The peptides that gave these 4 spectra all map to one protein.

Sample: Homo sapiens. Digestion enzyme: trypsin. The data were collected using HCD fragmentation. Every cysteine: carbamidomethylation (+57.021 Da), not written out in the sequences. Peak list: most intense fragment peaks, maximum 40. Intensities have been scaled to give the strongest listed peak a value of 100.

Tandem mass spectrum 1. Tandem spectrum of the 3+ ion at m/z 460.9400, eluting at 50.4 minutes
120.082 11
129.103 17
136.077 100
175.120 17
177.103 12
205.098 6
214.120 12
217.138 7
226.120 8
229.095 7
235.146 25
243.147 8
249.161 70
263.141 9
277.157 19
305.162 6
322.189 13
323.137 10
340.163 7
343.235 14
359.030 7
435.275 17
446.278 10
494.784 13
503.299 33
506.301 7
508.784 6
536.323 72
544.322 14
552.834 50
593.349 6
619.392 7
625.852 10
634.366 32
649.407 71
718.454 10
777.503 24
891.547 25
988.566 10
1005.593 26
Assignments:
175.120	y1
322.189	y2
435.275	y3
536.323	y4
649.407	y5
777.503	y6
891.547	y7
446.278	y7 2+
1005.593	y8
503.299	y8 2+
552.834	y9 2+
634.366	y10 2+
277.157	b2
305.162	y2-NH3
988.566	y8-NH3
494.784	y8-NH3 2+
544.322	y9-NH3 2+
625.852	y10-NH3 2+
249.161	a2
214.120	internal VN
229.095	internal NN
235.146	internal YV-CO
243.147	internal NK
263.141	internal YV
343.235	internal KLT
120.082	immonium F
136.077	immonium Y
Candidate peptides: {"LYVNNKLTLFR": 0.99}

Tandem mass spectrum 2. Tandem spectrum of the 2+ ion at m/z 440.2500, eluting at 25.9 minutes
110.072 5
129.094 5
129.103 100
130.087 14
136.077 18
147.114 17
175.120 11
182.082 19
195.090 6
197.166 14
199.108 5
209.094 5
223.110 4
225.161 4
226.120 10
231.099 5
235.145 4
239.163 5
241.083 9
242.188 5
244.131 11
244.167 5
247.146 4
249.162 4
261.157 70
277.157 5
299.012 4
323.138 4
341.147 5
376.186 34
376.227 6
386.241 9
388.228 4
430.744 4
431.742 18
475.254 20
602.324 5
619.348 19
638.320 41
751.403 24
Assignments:
147.114	y1
261.157	y2
376.186	y3
475.254	y4
638.320	y5
751.403	y6
242.188	b2
619.348	b5
129.103	y1-H2O
130.087	y1-NH3
244.131	y2-NH3
225.161	b2-NH3
388.228	b3-NH3
602.324	b5-NH3
431.742	precursor-NH3 2+
249.162	internal LY-CO
277.157	internal LY
376.227	internal LYV
136.077	immonium Y
Candidate peptides: {"KLYVN(deam)NK": 0.90}

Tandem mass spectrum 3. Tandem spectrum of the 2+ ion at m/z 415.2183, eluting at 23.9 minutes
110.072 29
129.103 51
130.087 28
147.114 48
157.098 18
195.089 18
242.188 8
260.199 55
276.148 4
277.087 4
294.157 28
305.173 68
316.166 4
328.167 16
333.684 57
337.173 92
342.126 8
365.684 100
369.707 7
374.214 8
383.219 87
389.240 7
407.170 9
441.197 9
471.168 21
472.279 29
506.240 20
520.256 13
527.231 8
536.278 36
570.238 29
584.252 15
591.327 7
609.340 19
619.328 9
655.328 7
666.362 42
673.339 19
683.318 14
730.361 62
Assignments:
147.114	y1
260.199	y2
389.240	y3
536.278	y4
673.339	y5
337.173	y5 2+
730.361	y6
365.684	y6 2+
157.098	b2
294.157	b3
441.197	b4
570.238	b5
683.318	b6
130.087	y1-NH3
242.188	y2-H2O
472.279	y4-CH4SO
609.340	y5-CH4SO
655.328	y5-H2O
305.173	y5-CH4SO 2+
328.167	y5-H2O 2+
666.362	y6-CH4SO
333.684	y6-CH4SO 2+
276.148	b3-H2O
506.240	b5-CH4SO
619.328	b6-CH4SO
129.103	a2
383.219	precursor-CH4SO 2+
195.089	internal GH
277.087	internal M(ox)E
342.126	internal GHM(ox)
471.168	internal GHM(ox)E
527.231	internal HM(ox)EL
110.072	immonium H
Candidate peptides: {"VGHM(ox)ELK": 0.99}

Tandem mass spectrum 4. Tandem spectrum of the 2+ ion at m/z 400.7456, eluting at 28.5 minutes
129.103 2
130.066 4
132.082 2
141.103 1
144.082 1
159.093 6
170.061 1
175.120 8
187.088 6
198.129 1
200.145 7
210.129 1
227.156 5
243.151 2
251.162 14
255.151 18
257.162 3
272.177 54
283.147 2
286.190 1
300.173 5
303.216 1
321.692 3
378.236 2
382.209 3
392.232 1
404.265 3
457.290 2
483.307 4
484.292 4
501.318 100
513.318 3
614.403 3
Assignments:
175.120	y1
303.216	y2
404.265	y3
501.318	y4
251.162	y4 2+
614.403	y5
300.173	b2
286.190	y2-NH3
483.307	y4-H2O
484.292	y4-NH3
272.177	a2
392.232	precursor-NH3 2+
159.093	immonium W
Candidate peptides: {"WIPTKR": 0.99}

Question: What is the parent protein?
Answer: Dedicator of cytokinesis protein 5 (DOCK5, Q9H7D0).